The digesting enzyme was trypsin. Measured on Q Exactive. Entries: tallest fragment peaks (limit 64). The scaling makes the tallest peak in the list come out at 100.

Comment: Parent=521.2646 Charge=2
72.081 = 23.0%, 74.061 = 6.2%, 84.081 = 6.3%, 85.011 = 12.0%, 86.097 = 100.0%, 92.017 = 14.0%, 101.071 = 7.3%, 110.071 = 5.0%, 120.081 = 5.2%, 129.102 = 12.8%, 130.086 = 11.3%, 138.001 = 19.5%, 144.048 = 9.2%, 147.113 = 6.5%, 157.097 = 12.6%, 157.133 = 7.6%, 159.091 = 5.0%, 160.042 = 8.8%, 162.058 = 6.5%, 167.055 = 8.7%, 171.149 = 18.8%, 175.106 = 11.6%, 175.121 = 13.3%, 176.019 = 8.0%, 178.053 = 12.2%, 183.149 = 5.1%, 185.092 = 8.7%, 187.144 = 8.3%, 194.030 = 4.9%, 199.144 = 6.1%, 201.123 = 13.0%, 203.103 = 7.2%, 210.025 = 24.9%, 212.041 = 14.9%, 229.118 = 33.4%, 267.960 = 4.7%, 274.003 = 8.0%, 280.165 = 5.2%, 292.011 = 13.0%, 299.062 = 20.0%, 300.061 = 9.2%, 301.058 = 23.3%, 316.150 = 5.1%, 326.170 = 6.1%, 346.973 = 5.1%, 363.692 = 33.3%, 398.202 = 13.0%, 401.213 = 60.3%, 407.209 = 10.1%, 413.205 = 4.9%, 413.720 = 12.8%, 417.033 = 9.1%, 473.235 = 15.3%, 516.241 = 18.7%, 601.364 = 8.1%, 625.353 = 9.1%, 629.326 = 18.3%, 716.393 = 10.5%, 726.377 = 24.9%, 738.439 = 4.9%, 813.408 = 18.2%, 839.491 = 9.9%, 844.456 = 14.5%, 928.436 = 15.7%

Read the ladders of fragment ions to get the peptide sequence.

At charge 2+, a precursor m/z of 521.2646 gives a neutral mass of 1040.515 Da.

y series from the C-terminal end, starting value H2O + H+ (19.018):
y1 175.121: +156.103 = R
y3 401.213: +226.092 = a gap, perhaps E + P
y4 516.241: +115.028 = D
y5 629.326: +113.085 = L/I
y6 726.377: +97.051 = P
y7 813.408: +87.031 = S
y8 928.436: +115.028 = D
From: last y ion; to: whole peptide (MH+); difference: 113.09 = L/I

b series (read from the N-terminus; start 1.007, a proton):
b2 229.118: +228.111 = a gap, perhaps D + L/I, or E + V, or M + P
b3 316.150: +87.032 = S
b4 413.205: +97.055 = P

These singly charged ions give only part of the sequence: LDSPLD{226.092}R. L = Leu or Ile.

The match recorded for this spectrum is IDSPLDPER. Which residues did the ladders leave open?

- PE: calculated 226.095, observed 226.092
The peptide's calculated mass is 1040.514 Da.

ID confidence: near certain
Ions assigned: immonium L/I at 86.097; internal-SP-CO at 157.097; y1 at 175.121; internal-SP at 185.092; a2 at 201.123; b2 at 229.118; b3 at 316.150; internal-PLD at 326.170; y6(2+) at 363.692; y7-H2O(2+) at 398.202; y3 at 401.213; y7(2+) at 407.209; b4 at 413.205; y4 at 516.241; y5 at 629.326; y6 at 726.377; y7 at 813.408; y8 at 928.436